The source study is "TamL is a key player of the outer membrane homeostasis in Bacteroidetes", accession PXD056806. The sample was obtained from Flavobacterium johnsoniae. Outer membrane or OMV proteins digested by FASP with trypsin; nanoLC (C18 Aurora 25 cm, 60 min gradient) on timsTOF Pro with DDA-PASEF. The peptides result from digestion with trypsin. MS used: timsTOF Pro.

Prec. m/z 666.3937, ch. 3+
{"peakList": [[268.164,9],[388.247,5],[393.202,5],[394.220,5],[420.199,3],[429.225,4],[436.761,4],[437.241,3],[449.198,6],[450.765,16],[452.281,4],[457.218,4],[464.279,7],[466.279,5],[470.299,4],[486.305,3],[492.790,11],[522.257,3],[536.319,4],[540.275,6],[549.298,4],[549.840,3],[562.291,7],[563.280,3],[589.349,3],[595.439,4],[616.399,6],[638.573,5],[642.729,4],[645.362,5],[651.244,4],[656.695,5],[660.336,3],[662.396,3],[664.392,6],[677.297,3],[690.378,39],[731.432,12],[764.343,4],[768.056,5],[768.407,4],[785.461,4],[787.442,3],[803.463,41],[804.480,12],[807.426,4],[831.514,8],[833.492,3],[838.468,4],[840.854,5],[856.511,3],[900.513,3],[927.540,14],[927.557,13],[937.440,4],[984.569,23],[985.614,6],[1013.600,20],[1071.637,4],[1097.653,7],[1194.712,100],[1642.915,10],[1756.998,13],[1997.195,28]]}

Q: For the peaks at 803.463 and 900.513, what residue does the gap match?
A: The difference is 97.050, which corresponds to proline (P), residue mass 97.053.

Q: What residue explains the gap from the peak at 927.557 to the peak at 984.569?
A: Gap: 57.012 | Match: glycine (G) | Residue mass: 57.021

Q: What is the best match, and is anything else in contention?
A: KIIN(+0.98)GYIPIGPVDLDLKK [0.98]

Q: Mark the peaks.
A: 268.16 -> internal PIG, 450.77 -> b8++, 452.28 -> b4-H2O, 464.28 -> y8++, 470.30 -> b4, 492.79 -> y9++, 589.35 -> y11-NH3++, 616.40 -> y5, 690.38 -> b6, 731.43 -> y6, 785.46 -> b7-H2O, 803.46 -> b7, 900.51 -> b8, 927.56 -> y8, 984.57 -> y9, 985.61 -> a9, 1013.60 -> b9, 1097.65 -> y10, 1194.71 -> y11, 1642.92 -> y15

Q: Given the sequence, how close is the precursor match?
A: With a calculated m/z of 666.3942, the error comes to -0.8 ppm.